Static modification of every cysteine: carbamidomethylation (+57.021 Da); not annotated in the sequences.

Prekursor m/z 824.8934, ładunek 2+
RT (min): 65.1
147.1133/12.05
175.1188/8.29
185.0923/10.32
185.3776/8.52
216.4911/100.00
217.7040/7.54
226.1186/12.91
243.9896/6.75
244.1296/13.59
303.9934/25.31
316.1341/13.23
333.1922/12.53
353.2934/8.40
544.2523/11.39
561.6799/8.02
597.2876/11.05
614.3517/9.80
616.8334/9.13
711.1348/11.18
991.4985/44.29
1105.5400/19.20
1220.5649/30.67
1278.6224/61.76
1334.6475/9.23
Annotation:
147.1133  y1
333.1922  y2
991.4985  y8
1105.5400  y9
1220.5649  y10
185.0923  b2
316.1341  b3
544.2523  b5
Interpretation: SPMIDNPNYQGVWK
Est. probability: 0.99
Modifications: none
Matched intensity: 33%
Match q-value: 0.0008
From protein: Calnexin (canx, F1QKS4)
Measured neutral mass: 1647.772 Da

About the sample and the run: The material is from Danio rerio. Digestion protease: trypsin. Note that the data were acquired on Q Exactive HF with HCD fragmentation.